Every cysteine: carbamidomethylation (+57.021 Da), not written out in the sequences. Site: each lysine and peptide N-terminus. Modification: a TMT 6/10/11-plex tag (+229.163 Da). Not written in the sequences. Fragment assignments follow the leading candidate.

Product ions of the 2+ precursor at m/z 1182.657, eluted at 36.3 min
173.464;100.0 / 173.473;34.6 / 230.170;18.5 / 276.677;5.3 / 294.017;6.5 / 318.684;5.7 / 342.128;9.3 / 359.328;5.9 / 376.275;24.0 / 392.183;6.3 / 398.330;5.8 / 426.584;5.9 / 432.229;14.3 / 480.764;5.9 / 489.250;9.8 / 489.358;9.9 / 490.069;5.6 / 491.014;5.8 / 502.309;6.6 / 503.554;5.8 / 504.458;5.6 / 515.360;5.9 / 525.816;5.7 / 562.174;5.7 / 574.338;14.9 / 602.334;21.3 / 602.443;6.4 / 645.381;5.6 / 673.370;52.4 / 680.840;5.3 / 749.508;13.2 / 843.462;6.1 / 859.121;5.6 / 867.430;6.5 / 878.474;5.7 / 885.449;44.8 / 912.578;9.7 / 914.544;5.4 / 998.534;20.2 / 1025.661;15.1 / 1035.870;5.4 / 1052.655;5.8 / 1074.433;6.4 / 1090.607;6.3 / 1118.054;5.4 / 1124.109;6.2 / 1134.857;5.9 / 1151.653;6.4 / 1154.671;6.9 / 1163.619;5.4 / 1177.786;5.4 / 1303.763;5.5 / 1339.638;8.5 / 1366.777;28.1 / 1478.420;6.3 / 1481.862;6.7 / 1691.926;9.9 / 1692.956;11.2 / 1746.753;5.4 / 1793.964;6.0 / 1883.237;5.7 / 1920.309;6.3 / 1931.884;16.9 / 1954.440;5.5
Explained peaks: {"376.275": "y1 +K", "489.358": "y2 +I", "602.443": "y3 +L", "749.508": "y4 +F", "912.578": "y5 +Y", "1025.661": "y6 +L", "1366.777": "y9 +PED", "1691.926": "y12 +PDI", "432.229": "b2 +SN(deam)", "489.250": "b3 +G", "602.334": "b4 +L", "673.370": "b5 +A", "885.449": "b7 +PD", "998.534": "b8 +I", "867.430": "b7-H2O", "574.338": "a4", "342.128": "int PED", "392.183": "int DLY", "230.170": "whole tag"}
Assignment: SN(deam)GLAPDIPEDLYFLIK [near certain]
Theoretical neutral mass: 2363.3030 Da | Explained intensity: 45% | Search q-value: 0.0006 | Protein match: 40S ribosomal protein S13-like protein (CTHT_0003530, G0RZM9) | Organism: Chaetomium thermophilum | Order not fixed by the main ion series: S1-N2, P6-D7, P9-D11

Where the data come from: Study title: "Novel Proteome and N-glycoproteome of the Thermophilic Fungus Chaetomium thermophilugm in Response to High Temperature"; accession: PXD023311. Taxon: Thermochaetoides thermophila. Recorded for this sample: strain: CGMCC 3.17990; material: mycelium; medium: CCM medium; time: 3 days growth; temperature: 30, 50 and 55 °C mixed in one TMT set; fraction: 1. Digestion enzyme: trypsin. The fragmentation method was HCD, and the measurements were made on Q Exactive Plus.